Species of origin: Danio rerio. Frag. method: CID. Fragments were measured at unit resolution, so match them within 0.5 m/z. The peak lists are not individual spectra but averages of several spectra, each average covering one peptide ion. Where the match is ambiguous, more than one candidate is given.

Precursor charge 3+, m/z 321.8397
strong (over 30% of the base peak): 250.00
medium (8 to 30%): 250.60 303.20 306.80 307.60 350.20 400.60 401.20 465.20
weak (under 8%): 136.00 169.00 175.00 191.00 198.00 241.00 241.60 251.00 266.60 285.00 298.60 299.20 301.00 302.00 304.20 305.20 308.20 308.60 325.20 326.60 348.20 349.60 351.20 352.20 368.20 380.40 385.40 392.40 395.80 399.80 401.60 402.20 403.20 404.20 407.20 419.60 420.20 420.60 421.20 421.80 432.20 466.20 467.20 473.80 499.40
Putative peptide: YWDPVKR
Match confidence: 0.99
Chemical formula: C46H66N12O11 | Explained intensity: 61% | Cleavages seen: 5 of 6 | Order not shown by the fragments: P4-V5
Peak assignments: y1 175.00, y4^2 250.00, y2 303.20, y5^2 307.60, b2 350.20, b2+i 351.20, y6^2 400.60, b3 465.20, b3+i 466.20, y4 499.40